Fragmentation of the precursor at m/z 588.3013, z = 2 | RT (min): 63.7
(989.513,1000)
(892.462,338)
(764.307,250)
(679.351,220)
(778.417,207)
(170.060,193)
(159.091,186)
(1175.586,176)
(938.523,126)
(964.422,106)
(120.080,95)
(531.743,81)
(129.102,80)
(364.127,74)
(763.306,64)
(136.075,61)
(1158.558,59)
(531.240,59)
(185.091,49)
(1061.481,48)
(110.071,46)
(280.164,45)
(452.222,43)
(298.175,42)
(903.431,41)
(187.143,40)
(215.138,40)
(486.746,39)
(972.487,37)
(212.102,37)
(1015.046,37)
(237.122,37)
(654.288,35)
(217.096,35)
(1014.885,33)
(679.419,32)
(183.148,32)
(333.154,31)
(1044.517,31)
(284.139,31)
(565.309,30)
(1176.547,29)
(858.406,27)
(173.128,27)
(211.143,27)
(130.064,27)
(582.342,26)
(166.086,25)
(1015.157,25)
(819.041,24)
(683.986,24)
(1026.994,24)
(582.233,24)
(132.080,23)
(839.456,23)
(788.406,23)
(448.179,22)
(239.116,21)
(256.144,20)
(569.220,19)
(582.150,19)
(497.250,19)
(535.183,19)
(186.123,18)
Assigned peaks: 136.08 [Imm-Y]; 159.09 [Imm-W]; 212.10 [internal-PN]; 256.14 [a2]; 284.14 [b2]; 452.22 [y3]; 486.75 [y8-17^2+]; 497.25 [b4]; 565.31 [y4]; 679.35 [y5]; 778.42 [y6]; 892.46 [y7]; 972.49 [y8-17]; 989.51 [y8]; 1175.59 [p]
Possible sequences:
1) WPNVNLRNY (99%)
Mods: none | Formula: C54H78N16O14 | Error: -0.3 ppm | Explained intensity: 51% | Cleavages seen: 6 of 8 | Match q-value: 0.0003 | From protein: Rapamycin-insensitive companion of mTOR (RICTOR, Q6R327) | Protein positions: 557-565 | Residues whose order the peaks leave open: R7-Y9

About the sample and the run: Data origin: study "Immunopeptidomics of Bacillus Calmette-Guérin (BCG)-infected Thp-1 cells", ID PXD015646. Sample conditions: organism: Homo sapiens infected with Mycobacterium bovis BCG; strain: THP-1; material: macrophage-like cells (PMA-differentiated); treatment: infection with BCG-GFP; extract: HLA class I-bound peptides (W6/32 immunoprecipitation); fraction: pooled odd HPLC fractions. No digest: the peptides were measured without adding a protease. Instrument = Orbitrap Fusion Lumos.